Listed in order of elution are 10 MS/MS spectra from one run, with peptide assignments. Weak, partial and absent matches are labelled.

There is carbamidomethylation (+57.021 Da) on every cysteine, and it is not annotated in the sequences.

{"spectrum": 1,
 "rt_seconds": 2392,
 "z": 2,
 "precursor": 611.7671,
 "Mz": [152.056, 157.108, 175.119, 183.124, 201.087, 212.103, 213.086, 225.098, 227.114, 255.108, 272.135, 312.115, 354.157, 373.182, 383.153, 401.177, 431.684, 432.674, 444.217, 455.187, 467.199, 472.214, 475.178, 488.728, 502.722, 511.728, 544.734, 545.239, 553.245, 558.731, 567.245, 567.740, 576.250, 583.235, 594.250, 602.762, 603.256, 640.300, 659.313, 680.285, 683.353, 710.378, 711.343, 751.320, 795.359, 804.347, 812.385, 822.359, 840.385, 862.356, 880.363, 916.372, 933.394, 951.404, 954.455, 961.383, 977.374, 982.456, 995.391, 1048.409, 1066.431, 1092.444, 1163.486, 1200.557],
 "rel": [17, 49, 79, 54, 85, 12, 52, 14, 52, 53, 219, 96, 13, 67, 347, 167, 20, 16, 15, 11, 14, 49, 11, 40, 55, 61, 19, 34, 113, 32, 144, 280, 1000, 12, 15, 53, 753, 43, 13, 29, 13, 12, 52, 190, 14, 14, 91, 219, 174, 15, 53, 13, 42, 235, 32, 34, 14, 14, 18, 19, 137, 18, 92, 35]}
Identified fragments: [(312.115, "y3 +AE(+21.98)A"), (383.153, "y4 +A"), (583.235, "y6 +AE"), (751.320, "y8 +PA"), (822.359, "y9 +A"), (951.404, "y10 +E"), (1066.431, "y11 +D"), (272.135, "b2 +RD"), (401.177, "b3 +E"), (472.214, "b4 +A"), (640.300, "b6 +PA"), (711.343, "b7 +A"), (840.385, "b8 +E"), (982.456, "b10 +AA"), (567.245, "b11^2 +E(+21.98)"), (804.347, "y9-H2O"), (933.394, "y10-H2O"), (1048.409, "y11-H2O"), (255.108, "b2-NH3"), (455.187, "b4-NH3"), (558.731, "b11-NH3^2"), (373.182, "a3"), (444.217, "a4"), (812.385, "a8"), (602.762, "p-H2O^2"), (603.256, "p-NH3^2"), (201.087, "int(EA)")]
Peptide: RDEAPAAEAAEA, carrying a sodium ion in place of a proton (+21.982 Da) at an undetermined site
Est. probability: 90%

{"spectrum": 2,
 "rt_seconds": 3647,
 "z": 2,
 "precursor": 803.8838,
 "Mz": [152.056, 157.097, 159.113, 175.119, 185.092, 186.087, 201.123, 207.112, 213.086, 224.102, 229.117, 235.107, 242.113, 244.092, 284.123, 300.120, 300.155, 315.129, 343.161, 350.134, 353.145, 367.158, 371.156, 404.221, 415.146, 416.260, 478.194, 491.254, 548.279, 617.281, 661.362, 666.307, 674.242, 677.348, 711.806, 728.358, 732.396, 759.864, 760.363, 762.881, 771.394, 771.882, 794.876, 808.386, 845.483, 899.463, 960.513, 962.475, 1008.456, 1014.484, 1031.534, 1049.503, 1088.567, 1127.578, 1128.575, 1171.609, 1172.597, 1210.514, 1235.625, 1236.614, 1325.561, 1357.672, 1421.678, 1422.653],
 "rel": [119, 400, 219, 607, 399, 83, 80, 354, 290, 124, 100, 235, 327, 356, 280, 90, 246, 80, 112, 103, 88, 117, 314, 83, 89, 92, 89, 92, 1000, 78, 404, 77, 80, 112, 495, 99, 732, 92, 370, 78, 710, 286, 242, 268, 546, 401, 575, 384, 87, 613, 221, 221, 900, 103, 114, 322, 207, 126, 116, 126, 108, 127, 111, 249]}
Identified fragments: [(175.119, "y1 +R"), (404.221, "y3 +TQ"), (491.254, "y4 +S"), (548.279, "y5 +G"), (661.362, "y6 +I"), (732.396, "y7 +A"), (845.483, "y8 +I"), (960.513, "y9 +D"), (1088.567, "y11 +GA"), (1421.678, "y14 +GEM(+15.99)"), (759.864, "y15^2 +P"), (185.092, "b2 +SP"), (242.113, "b3 +G"), (371.156, "b4 +E"), (1171.609, "y12-CH4SO"), (1357.672, "y14-CH4SO"), (224.102, "b3-H2O"), (353.145, "b4-H2O"), (157.097, "a2"), (343.161, "a4"), (201.123, "int(DI-CO)"), (229.117, "int(DI)"), (244.092, "int(GAD)"), (284.123, "int(PGE)"), (300.155, "int(ADI)"), (760.363, "y15^2 isotope")]
Peptide: SPGEM(+15.99)GADIAIGSTQR via the M+1 peak
Est. probability: 99%

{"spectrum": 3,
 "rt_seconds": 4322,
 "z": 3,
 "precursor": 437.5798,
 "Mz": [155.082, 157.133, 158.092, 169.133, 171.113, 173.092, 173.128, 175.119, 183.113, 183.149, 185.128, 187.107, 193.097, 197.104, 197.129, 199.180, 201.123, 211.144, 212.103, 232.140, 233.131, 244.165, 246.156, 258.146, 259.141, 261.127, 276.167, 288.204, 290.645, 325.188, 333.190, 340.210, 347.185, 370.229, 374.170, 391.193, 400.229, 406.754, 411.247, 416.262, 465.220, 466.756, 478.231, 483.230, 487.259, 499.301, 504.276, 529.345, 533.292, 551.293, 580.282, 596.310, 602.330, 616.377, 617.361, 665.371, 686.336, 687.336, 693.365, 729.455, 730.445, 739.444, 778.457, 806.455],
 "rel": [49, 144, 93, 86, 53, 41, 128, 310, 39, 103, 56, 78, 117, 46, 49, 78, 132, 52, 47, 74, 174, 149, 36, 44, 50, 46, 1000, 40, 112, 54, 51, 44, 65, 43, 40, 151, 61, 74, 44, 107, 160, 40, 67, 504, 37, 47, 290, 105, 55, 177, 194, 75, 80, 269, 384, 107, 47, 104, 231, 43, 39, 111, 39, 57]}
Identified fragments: [(175.119, "y1 +R"), (276.167, "y2 +T"), (391.193, "y3 +D"), (504.276, "y4 +L"), (617.361, "y5 +L"), (730.445, "y6 +L"), (483.230, "b5"), (580.282, "b6 +P"), (290.645, "b6^2"), (693.365, "b7 +L"), (347.185, "b7^2"), (806.455, "b8 +L"), (158.092, "y1-NH3"), (259.141, "y2-NH3"), (374.170, "y3-NH3"), (197.104, "b2-NH3"), (465.220, "b5-H2O"), (665.371, "a7"), (778.457, "a8"), (155.082, "int(GP)"), (183.149, "int(PL-CO)"), (211.144, "int(PL)")]
Peptide: GRGPDPLLLDTR via the M+1 peak
Est. probability: 99%

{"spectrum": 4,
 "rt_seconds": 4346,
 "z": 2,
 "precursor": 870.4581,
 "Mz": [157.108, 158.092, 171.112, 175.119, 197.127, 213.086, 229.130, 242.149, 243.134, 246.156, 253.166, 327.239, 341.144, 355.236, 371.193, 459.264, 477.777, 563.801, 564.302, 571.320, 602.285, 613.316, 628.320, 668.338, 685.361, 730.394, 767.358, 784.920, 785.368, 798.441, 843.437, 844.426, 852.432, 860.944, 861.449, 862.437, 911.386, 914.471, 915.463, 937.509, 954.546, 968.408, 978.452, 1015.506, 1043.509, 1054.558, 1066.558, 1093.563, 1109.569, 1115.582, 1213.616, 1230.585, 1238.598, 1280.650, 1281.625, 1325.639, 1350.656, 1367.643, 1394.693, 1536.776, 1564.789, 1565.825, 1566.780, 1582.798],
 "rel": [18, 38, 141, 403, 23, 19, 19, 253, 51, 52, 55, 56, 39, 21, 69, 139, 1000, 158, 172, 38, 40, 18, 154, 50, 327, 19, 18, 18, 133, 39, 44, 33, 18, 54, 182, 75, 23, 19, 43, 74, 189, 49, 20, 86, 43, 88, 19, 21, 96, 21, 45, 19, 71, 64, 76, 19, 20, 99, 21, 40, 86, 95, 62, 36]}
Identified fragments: [(175.119, "y1 +R"), (246.156, "y2 +A"), (459.264, "y4 +NV"), (685.361, "y6 +PE"), (954.546, "y8 +LR"), (477.777, "y8^2"), (563.801, "y10^2 +GD"), (628.320, "y11^2 +E"), (171.112, "b2 +IG"), (242.149, "b3 +A"), (355.236, "b4 +L"), (613.316, "b6 +EE"), (785.368, "b8 +GD"), (1054.558, "b10 +LR"), (1280.650, "b12 +PE"), (1394.693, "b13 +N"), (1564.789, "b15 +VA"), (157.108, "y1-H2O"), (158.092, "y1-NH3"), (229.130, "y2-NH3"), (668.338, "y6-NH3"), (937.509, "y8-NH3"), (1109.569, "y10-NH3"), (1238.598, "y11-NH3"), (1367.643, "y12-NH3"), (767.358, "b8-H2O"), (327.239, "a4"), (860.944, "p-H2O^2"), (861.449, "p-NH3^2"), (243.134, "int(LE)"), (341.144, "int(PEN)"), (371.193, "int(GALE)"), (564.302, "y10^2 isotope")]
Peptide: IGALEEGDLRPENVAR via the M+1 peak
Est. probability: 99%

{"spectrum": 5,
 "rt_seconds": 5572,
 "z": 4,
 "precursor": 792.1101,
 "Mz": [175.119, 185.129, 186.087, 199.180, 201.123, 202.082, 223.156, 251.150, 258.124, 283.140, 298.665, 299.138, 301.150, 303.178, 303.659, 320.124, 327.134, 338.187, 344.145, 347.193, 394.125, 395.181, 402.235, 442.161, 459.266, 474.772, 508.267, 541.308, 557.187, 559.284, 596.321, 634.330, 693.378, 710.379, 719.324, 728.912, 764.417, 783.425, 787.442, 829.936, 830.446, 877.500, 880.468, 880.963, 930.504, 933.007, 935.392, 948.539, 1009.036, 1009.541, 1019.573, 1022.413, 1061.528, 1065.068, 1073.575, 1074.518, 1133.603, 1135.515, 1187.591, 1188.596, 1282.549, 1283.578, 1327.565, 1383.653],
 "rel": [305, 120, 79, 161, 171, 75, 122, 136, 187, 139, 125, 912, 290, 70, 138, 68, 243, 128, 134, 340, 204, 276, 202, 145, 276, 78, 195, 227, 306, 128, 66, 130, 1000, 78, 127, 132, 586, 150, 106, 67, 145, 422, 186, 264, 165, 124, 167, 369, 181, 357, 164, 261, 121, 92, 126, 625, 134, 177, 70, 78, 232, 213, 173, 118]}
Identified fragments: [(175.119, "y1 +R"), (303.178, "y3 +AG"), (459.266, "y5 +GV"), (596.321, "y6 +H"), (298.665, "y6^2"), (693.378, "y7 +P"), (347.193, "y7^2"), (764.417, "y8 +A"), (877.500, "y9 +L"), (948.539, "y10 +A"), (474.772, "y10^2"), (1019.573, "y11 +A"), (1133.603, "y12 +N"), (327.134, "b2 +YY"), (442.161, "b3 +D"), (557.187, "b4 +D"), (299.138, "a2"), (185.129, "int(AL)"), (186.087, "int(NA)"), (223.156, "int(HI-CO)"), (251.150, "int(HI)"), (344.145, "int(DDI)"), (394.125, "int(YDD)")]
Peptide: YYDDIGYPGHINCSDNFNAALAPHGVAGR via the M+1 peak
Est. probability: 55%
Could also be: YYDDIGYPGHIN(+0.98)CSDNFNAALAPHGVAGR 20%; YYDDIGYPGHINCSDN(+0.98)FNAALAPHGVAGR 15%; something else 10%
Deamidation and a 13C precursor both add about 1 Da.

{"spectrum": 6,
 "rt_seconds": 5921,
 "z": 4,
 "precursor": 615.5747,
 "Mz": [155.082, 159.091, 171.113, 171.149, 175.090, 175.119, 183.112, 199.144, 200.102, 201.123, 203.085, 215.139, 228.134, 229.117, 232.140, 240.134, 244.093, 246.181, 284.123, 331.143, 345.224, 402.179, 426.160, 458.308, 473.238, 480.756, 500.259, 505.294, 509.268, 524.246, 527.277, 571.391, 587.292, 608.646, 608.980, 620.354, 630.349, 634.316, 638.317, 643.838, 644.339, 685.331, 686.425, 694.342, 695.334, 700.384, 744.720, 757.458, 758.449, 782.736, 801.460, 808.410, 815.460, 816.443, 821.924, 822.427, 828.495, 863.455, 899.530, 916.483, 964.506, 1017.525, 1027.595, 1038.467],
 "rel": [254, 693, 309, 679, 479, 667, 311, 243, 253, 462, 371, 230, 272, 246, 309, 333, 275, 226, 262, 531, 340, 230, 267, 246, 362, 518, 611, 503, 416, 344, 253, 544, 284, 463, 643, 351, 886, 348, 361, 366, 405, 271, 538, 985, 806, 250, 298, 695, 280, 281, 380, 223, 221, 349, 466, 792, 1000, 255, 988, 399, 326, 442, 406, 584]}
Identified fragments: [(246.181, "y2 +VK"), (801.460, "y8"), (916.483, "y9 +N(+0.98)"), (527.277, "y10^2 +H"), (744.720, "y21^3"), (782.736, "y22^3 +N"), (228.134, "b2 +IN"), (630.349, "b12-H2O^2"), (159.091, "immonium W")]
Peptide: INGNEIRPGNVLEHN(+0.98)GGLWAAVK
Est. probability: 55%
Could also be: something else 45%

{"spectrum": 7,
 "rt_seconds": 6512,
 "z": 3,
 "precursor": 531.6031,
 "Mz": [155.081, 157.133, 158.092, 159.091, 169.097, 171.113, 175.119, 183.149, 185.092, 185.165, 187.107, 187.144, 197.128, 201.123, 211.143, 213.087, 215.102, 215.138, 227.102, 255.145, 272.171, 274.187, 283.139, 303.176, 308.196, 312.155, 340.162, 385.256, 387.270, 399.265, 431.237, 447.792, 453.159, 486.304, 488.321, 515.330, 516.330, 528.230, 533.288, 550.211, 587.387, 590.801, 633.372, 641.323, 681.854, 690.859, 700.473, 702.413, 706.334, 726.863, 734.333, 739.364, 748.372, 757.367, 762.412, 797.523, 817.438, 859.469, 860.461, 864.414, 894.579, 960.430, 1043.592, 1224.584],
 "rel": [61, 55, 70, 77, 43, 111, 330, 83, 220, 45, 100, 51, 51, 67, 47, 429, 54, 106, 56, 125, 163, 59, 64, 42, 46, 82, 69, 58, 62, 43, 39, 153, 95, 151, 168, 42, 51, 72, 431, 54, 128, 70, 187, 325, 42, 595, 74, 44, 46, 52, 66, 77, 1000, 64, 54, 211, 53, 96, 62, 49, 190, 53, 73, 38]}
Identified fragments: [(175.119, "y1 +R"), (272.171, "y2 +P"), (385.256, "y3 +L"), (486.304, "y4 +T"), (633.372, "y5 +F"), (762.412, "y6 +E"), (859.469, "y7 +P"), (1043.592, "y9 +IA"), (590.801, "y10^2 +D(+21.98)"), (641.323, "y11^2 +T"), (690.859, "y12^2 +V"), (748.372, "y13^2 +D"), (213.087, "b2 +PD"), (312.155, "b3 +V"), (550.211, "b5 +TD(+21.98)"), (734.333, "b7 +IA"), (960.430, "b9 +PE"), (158.092, "y1-NH3"), (255.145, "y2-NH3"), (681.854, "y12-H2O^2"), (739.364, "y13-H2O^2"), (185.092, "a2"), (706.334, "a7"), (169.097, "int(AP)"), (183.149, "int(LP-CO)"), (187.107, "int(DV-CO)"), (187.144, "int(TL-CO)"), (197.128, "int(TL-H2O)"), (201.123, "int(VT)"), (211.143, "int(LP)"), (215.102, "int(DV)"), (215.138, "int(TL)"), (227.102, "int(PE)"), (453.159, "int(DVTD(+21.98))")]
Peptide: PDVTDIAPEFTLPR with a sodium ion in place of a proton (+21.982 Da) (unlocalised)
Est. probability: 90%

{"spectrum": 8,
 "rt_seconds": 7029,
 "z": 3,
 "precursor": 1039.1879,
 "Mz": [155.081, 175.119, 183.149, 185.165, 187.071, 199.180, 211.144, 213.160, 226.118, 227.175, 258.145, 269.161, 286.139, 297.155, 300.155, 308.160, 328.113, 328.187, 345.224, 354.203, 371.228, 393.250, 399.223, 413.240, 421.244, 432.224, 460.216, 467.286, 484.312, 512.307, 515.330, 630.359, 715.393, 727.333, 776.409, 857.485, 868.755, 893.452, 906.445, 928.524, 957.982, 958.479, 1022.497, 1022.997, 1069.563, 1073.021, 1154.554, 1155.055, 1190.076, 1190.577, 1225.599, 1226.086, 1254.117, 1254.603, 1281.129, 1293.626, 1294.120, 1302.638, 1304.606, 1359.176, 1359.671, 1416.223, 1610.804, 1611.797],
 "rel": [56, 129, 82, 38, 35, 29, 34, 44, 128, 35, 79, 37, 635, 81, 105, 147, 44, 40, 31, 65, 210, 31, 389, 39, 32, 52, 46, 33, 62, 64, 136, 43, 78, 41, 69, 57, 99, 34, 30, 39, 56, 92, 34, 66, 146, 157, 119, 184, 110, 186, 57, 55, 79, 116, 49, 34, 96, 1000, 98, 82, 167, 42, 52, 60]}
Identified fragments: [(175.119, "y1 +R"), (715.393, "y6"), (928.524, "y8 +GR"), (893.452, "y16^2"), (957.982, "y17^2 +E"), (1022.497, "y18^2 +E"), (1073.021, "y19^2 +T"), (1154.554, "y20^2 +Y"), (1190.076, "y21^2 +A"), (1225.599, "y22^2 +A"), (1254.117, "y23^2 +G"), (1302.638, "y24^2 +P"), (1359.176, "y25^2 +L"), (187.071, "b2 +AD"), (286.139, "b3 +V"), (399.223, "b4 +I"), (512.307, "b5 +L"), (1293.626, "y24-H2O^2"), (1294.120, "y24-NH3^2"), (258.145, "a3"), (371.228, "a4"), (484.312, "a5"), (155.081, "int(PG)"), (183.149, "int(LP-CO)"), (185.165, "int(VI-CO)"), (199.180, "int(IL-CO)"), (211.144, "int(LP)"), (213.160, "int(VI)"), (226.118, "int(PQ)"), (227.175, "int(IL)"), (297.155, "int(PGAA)"), (328.187, "int(DVI)"), (460.216, "int(PGAAY)"), (958.479, "y17^2 isotope"), (1022.997, "y18^2 isotope"), (1155.055, "y20^2 isotope"), (1190.577, "y21^2 isotope"), (1359.671, "y25^2 isotope")]
Peptide: ADVILPGAAYTEEN(-17.03)GLFVNTEGRPQLAMR
Est. probability: 35%
Could also be: ADVILPGAAYTEENGLFVN(-17.03)TEGRPQLAMR 35%; something else 30%
Localization is not certain.

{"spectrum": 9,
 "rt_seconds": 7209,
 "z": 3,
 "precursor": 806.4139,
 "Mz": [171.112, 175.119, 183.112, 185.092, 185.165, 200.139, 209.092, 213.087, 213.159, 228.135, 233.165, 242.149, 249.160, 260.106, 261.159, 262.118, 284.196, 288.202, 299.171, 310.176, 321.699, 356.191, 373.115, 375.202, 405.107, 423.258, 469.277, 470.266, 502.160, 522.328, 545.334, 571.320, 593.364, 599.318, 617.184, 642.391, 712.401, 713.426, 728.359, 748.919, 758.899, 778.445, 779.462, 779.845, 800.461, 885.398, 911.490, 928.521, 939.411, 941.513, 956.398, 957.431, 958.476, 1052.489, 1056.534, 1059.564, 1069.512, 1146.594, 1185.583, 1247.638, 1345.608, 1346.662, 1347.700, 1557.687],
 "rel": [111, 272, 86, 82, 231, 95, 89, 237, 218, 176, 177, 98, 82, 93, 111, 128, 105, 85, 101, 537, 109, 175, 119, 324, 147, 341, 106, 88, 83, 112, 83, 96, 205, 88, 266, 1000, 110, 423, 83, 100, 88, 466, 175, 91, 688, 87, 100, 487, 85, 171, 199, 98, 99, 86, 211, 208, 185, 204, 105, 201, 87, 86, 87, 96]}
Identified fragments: [(175.119, "y1 +R"), (288.202, "y2 +L"), (545.334, "y5 +SGL"), (642.391, "y6 +P"), (321.699, "y6^2"), (713.426, "y7 +A"), (800.461, "y8 +S"), (928.521, "y9 +Q"), (1059.564, "y10 +M"), (1146.594, "y11 +S"), (1247.638, "y12 +T"), (213.159, "b2 +VL"), (885.398, "b9"), (1069.512, "b11 +AL"), (911.490, "y9-NH3"), (310.176, "b3-NH3"), (939.411, "b10-NH3"), (1052.489, "b11-NH3"), (185.165, "a2"), (171.112, "int(GL)"), (185.092, "int(PS)"), (200.139, "int(LN-CO)"), (228.135, "int(LN)"), (260.106, "int(MQ)"), (284.196, "int(ALV)")]
Peptide: VLNDAGEADALVTSMQSAPSGLLR via the M+2 peak
Est. probability: 99%

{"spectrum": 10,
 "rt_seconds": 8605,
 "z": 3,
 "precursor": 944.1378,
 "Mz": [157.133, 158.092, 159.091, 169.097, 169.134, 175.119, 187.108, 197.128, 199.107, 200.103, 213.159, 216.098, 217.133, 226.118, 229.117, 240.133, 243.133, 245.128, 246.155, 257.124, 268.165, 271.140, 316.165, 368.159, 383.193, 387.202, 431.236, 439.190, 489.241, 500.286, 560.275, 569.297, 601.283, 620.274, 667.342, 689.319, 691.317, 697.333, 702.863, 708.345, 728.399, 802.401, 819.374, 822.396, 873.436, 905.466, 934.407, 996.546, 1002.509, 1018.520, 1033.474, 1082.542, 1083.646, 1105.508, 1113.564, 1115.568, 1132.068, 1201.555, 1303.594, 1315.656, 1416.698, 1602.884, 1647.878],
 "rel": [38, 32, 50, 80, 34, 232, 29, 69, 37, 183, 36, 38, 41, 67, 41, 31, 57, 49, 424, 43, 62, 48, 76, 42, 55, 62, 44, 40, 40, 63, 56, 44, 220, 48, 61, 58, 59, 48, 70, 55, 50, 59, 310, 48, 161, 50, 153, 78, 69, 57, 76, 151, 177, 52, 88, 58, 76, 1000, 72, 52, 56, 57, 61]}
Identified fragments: [(175.119, "y1 +R"), (246.155, "y2 +A"), (431.236, "y4 +GQ"), (560.275, "y5 +E"), (689.319, "y6 +E"), (802.401, "y7 +L"), (873.436, "y8 +A"), (1115.568, "y10 +LE"), (1315.656, "y12 +EA"), (243.133, "b2 +IE"), (158.092, "y1-NH3"), (257.124, "int(GQA)")]
Peptide: IEGSVSGGCVEGAVIVEALEALEEGQAR via the M+1 peak
Est. probability: 90%

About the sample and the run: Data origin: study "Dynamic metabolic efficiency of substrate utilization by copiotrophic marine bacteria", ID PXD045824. The study covers Alteromonas macleodii and Ruegeria pomeroyi DSS-3. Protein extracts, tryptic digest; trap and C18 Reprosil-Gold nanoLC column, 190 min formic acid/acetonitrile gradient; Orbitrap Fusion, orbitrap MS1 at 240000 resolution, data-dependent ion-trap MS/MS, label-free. Recorded for this sample: strain: DSS-3; material: cells; medium: acetate. The digest was prepared with trypsin. Analysis was carried out on Orbitrap Fusion.